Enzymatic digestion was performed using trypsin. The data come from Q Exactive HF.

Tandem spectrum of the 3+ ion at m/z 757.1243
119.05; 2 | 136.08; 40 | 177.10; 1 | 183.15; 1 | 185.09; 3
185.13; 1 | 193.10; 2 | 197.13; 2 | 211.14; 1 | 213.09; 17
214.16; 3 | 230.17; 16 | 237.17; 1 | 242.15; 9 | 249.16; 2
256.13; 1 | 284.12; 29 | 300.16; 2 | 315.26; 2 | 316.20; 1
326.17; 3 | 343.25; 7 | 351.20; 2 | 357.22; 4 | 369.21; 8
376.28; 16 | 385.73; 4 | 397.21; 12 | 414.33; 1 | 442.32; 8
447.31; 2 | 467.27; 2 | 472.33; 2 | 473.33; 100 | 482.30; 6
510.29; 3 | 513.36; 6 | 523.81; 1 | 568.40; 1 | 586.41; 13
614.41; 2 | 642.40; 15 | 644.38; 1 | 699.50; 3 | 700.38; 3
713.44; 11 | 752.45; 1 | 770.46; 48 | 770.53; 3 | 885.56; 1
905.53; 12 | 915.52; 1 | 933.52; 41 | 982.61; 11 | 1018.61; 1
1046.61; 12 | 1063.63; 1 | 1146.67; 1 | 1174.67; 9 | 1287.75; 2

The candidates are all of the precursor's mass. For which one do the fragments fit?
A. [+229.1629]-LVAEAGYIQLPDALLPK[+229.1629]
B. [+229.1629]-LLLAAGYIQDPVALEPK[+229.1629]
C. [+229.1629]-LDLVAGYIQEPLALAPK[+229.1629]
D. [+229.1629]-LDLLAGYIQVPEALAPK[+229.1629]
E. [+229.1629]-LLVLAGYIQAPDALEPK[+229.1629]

A, i.e. [+229.1629]-LVAEAGYIQLPDALLPK[+229.1629]. A count of matched b and y ions gives 18 for A, 7 for B, 4 for C, 4 for D and 4 for E.

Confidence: 99%
Ions assigned: 136.08: imm Y; 183.15: internal-LP-CO; 185.09: internal-PD-CO; 185.13: internal-AL; 211.14: internal-LP; 213.09: internal-PD; 214.16: internal-IQ-CO; 230.17: whole tag; 237.17: y2++; 242.15: internal-IQ; 284.12: internal-PDA; 300.16: internal-VAE; 315.26: a1; 326.17: internal-LPD; 343.25: b1; 376.28: y1; 397.21: internal-LPDA; 414.33: a2; 442.32: b2; 473.33: y2; 510.29: internal-PDALL; 513.36: b3; 568.40: y3-H2O; 586.41: y3; 614.41: a4; 642.40: b4; 699.50: y4; 713.44: b5; 752.45: b6-H2O; 770.46: b6; 770.53: y5; 885.56: y6; 905.53: a7; 933.52: b7; 982.61: y7; 1018.61: a8; 1046.61: b8; 1146.67: a9; 1174.67: b9; 1287.75: b10